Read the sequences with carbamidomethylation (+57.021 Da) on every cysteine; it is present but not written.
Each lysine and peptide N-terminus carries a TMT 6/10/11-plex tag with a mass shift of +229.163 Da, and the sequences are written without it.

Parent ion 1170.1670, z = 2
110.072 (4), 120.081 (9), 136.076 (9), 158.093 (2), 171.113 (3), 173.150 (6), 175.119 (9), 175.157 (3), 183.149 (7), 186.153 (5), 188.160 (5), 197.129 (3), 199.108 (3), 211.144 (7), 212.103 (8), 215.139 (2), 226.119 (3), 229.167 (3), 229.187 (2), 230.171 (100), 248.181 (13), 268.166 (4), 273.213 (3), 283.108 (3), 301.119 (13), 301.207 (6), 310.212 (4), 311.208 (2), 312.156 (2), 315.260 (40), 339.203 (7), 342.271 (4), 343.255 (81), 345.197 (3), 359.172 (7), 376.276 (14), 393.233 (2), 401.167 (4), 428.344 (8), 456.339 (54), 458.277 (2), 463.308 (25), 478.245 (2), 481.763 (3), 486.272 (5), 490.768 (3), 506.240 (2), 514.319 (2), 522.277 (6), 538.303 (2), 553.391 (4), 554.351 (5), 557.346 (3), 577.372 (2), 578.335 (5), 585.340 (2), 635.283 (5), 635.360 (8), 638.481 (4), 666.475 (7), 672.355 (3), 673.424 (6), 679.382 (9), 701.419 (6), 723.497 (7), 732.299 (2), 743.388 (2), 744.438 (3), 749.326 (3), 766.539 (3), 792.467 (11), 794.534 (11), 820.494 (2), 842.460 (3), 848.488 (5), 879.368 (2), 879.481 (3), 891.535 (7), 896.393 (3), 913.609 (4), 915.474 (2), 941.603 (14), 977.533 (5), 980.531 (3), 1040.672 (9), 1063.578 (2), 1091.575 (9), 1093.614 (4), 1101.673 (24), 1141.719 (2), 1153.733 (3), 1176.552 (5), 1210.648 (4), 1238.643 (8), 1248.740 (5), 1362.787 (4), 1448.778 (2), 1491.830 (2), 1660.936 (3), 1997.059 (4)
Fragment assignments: 120.081 -> imm. F, 230.171 -> whole tag, 310.212 -> int PIV, 315.260 -> a(1), 343.255 -> b(1), 359.172 -> int PNF, 376.276 -> y(1), 463.308 -> y(2), 506.240 -> int PNFF, 554.351 -> b(3), 578.335 -> y(3), 635.283 -> int PNFFE, 673.424 -> a(4), 679.382 -> y(4), 701.419 -> b(4), 749.326 -> int PNFFEN, 792.467 -> y(5), 820.494 -> a(5), 848.488 -> b(5), 891.535 -> y(6), 977.533 -> b(6), 1063.578 -> a(7), 1091.575 -> b(7), 1101.673 -> y(8), 1210.648 -> a(8), 1238.643 -> b(8), 1248.740 -> y(9), 1362.787 -> y(10), 1448.778 -> b(10), 1491.830 -> y(11), 1660.936 -> b(12), 1997.059 -> y(15)
Possible peptides:
- LPNFFENFPIVLTDSK - 90%
Mods: only the fixed ones | Precursor mass error: +9.2 ppm | Share of listed intensity explained: 55% | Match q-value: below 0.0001 | Taxon: Synechococcus elongatus

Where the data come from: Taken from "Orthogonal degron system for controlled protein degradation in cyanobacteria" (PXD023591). Species: Synechococcus elongatus PCC 7942 = FACHB-805. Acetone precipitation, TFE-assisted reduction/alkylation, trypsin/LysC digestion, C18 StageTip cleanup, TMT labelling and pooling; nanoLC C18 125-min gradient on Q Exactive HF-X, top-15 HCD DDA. Sample conditions: strain: PCC 7942; method: TMT labelling, nanoLC-MS/MS Q Exactive HF-X, HCD DDA; mixed conditions: uninduced, 2 h induced, 4 h induced degron system (3 replicates each). Digestion protease: trypsin.